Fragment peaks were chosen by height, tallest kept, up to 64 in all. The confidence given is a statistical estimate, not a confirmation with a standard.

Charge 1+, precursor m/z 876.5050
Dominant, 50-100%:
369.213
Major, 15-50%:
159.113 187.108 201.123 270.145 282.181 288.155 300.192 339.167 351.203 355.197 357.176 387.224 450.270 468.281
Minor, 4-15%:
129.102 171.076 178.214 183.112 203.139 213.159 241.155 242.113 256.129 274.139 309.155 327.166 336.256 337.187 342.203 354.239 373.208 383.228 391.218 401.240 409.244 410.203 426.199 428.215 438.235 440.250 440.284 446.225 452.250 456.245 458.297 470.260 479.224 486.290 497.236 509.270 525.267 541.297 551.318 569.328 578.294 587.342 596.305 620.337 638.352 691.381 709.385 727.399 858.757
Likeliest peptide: SVISVTSAL
Estimated confidence: almost certain
Close rivals: none
PTMs: none
Monoisotopic mass: 875.4964 Da
Mass error: +1.5 ppm
Backbone bonds with an ion: 6 of 8
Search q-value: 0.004
Protein: Serine/threonine-protein kinase Nek1 (NEK1, Q96PY6)
Position in protein: 672-680
Protein's organism: Homo sapiens
Observed mass: 875.498 Da
Order not shown by the fragments: S1-V2, A8-L9
Peak identities:
- a2, 159.113
- b2, 187.108
- y2, 203.139
- int. SVT-H2O, 270.145
- int. SVT, 288.155
- b3, 300.192
- b4-H2O, 369.213
- y4-H2O, 373.208
- b4, 387.224
- y4, 391.218
- int. ISVT, 401.240
- a5, 458.297
- b5-H2O, 468.281
- b5, 486.290
- b6-H2O, 569.328
- b6, 587.342
- b8-H2O, 727.399

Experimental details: Taxon: Homo sapiens. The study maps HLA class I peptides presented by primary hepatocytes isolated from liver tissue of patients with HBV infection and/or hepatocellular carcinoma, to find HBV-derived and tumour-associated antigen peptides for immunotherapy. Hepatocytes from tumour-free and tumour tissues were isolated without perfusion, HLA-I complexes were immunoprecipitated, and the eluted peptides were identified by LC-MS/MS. Sample conditions: extract: HLA-I bound peptides (immunoprecipitation). No protease was added before measurement. Mass spectrometer Orbitrap Fusion Lumos, fragmentation HCD.